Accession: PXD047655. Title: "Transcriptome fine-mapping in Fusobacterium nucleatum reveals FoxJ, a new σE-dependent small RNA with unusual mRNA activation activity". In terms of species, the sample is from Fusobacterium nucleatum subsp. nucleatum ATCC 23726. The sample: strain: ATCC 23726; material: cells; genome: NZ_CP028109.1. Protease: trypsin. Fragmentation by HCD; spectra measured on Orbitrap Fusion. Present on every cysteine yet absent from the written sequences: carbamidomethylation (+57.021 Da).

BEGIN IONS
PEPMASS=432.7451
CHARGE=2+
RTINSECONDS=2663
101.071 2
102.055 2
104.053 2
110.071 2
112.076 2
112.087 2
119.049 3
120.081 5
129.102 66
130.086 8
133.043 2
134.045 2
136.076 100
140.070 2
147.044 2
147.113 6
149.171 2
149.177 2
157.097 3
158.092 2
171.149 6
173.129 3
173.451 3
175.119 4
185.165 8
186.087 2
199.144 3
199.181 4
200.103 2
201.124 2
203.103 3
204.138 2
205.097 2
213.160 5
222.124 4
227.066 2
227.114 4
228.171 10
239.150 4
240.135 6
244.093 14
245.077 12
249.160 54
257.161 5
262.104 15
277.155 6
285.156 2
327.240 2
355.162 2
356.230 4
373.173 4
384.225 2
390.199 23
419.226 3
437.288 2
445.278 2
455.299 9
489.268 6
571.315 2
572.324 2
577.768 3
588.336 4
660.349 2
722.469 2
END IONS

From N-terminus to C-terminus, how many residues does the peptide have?
Residues: 7.

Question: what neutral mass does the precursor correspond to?
Multiplying (m/z − 1.00728) by 2 gives a neutral mass of 863.476 Da.

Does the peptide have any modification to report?
Negative.

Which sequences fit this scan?
YIVVKQD
Reliability: strong

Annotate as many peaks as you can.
[(101.07, "Q immonium"), (134.05, "y1"), (136.08, "Y immonium"), (171.15, "int(VV-CO)"), (185.17, "int(IV-CO)"), (199.14, "int(VV)"), (213.16, "int(IV)"), (228.17, "int(VK)"), (244.09, "y2-H2O"), (245.08, "y2-NH3"), (249.16, "a2"), (257.16, "int(KQ)"), (262.10, "y2"), (277.16, "b2"), (327.24, "int(VVK)"), (356.23, "int(VKQ)"), (373.17, "y3-NH3"), (390.20, "y3"), (455.30, "int(VVKQ)"), (489.27, "y4"), (571.32, "y5-NH3"), (588.34, "y5")]

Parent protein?
Small ribosomal subunit protein bS6 (rpsF, Q8RIE3), residues 88 to 94.

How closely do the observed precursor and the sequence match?
Calculated m/z: 432.7449; error: +0.4 ppm.

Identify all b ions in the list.
b2.

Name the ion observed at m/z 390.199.
The peak at m/z 390.199 is the ion y3, which here means the last 3 residues (KQD), charge 1+.